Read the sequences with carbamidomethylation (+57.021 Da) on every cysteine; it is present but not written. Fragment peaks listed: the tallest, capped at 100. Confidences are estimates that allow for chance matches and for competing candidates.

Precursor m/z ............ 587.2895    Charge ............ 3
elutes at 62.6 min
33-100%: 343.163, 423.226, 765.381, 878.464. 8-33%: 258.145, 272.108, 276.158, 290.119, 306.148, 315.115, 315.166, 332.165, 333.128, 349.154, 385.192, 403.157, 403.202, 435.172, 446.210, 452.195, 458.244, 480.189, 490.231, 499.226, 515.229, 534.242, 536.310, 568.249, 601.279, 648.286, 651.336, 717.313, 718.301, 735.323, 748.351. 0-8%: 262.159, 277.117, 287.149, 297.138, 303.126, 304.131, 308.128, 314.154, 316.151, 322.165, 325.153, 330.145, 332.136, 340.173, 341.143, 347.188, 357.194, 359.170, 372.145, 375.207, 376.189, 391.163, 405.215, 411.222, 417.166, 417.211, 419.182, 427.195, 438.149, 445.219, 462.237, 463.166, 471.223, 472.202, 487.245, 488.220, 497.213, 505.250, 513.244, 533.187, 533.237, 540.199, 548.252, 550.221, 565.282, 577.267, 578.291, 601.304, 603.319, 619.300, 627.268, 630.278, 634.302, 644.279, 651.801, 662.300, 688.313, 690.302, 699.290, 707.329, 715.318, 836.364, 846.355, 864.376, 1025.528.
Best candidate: AMSIMNSFINDIFEK
Est. probability: 0.99
Share of listed intensity explained: 57%
Bond coverage: 11 of 14
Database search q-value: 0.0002
Observed mass: 1758.847 Da
Order taken from the database: A1-S3, E14-K15
Ions assigned: 765.381 y6+; 423.226 y3+; 878.464 y7+; 343.163 internal IND; 385.192 b4-H2O+; 651.336 y5+; 536.310 y4+; 276.158 y2+; 272.108 b3-H2O+; 290.119 b3+; 717.313 b7-H2O+; 490.231 internal FIND; 349.154 internal NSF; 748.351 y6-NH3+; 403.202 b4+; 648.286 b6+; 332.165 internal MSI; 258.145 y2-H2O+; 534.242 b5+; 735.323 b7+; 446.210 internal SIMN; 1025.528 y8+; 405.215 y3-H2O+; 376.189 internal DIF; 314.154 internal MSI-H2O; 375.207 a4+; 864.376 b8-H2O+; 630.278 b6-H2O+; 462.237 internal NSFI; 707.329 a7+

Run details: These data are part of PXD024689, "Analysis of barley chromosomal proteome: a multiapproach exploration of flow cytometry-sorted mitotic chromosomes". Species: Hordeum vulgare. Formaldehyde-fixed flow-sorted chromosomes were decrosslinked by heat, DNA digested by nuclease, proteins digested with trypsin in-gel or in-solution, peptides fractionated by SCX or reversed-phase microgradient, then nanoLC-MS/MS on a maXis UHR-Q-TOF, top-5 data-dependent CID. The sample: strain: Morex. Protease: trypsin. Run on maXis.